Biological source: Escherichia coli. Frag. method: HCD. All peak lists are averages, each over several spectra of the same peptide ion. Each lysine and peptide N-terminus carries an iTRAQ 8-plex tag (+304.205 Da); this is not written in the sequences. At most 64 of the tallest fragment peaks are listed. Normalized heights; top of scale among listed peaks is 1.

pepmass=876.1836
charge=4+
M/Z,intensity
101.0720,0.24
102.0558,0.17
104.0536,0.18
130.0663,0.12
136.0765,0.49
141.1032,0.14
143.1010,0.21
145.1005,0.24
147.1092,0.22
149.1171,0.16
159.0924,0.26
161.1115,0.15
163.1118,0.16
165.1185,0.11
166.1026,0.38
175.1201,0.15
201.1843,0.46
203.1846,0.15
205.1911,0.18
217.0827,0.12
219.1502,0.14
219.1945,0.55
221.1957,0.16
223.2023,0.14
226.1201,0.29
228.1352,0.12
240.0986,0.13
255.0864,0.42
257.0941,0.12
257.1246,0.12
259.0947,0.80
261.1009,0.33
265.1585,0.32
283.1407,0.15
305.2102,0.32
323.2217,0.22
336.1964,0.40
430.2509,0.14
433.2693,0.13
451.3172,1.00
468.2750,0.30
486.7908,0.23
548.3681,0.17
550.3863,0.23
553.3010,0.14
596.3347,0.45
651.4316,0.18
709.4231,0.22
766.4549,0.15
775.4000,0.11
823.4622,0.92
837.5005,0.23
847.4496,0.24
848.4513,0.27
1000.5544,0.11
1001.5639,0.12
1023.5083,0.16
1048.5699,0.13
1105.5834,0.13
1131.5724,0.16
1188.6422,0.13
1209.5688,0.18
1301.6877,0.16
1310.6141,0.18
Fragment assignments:
* 451.3172 = y1
* 550.3863 = y2
* 651.4316 = y3
* 766.4549 = y4
* 837.5005 = y5
* 1000.5544 = y6
* 468.2750 = b1
* 596.3347 = b2
* 709.4231 = b3
* 823.4622 = b4
* 1048.5699 = b6
* 1105.5834 = b7
* 283.1407 = PQG internal
* 101.0720 = imm(Q)
* 104.0536 = imm(M)
* 136.0765 = imm(Y)
* 305.2102 = intact tag
* 1001.5639 = y6 13C
Best hit: YQLNPQGMDTSN[+0.9840]MDVFVQQYADTVK (0.98)
Molecular formula: C139[13C]14H237N37[15N]2O50S2; Theoretical neutral mass: 3500.7053 Da; Source protein: Thiol:disulfide interchange protein DsbA (dsbA, P0AEG4); Position in protein: 178-202; Organism: Escherichia coli; Order not shown by the fragments: P5-Q6, M8-Q19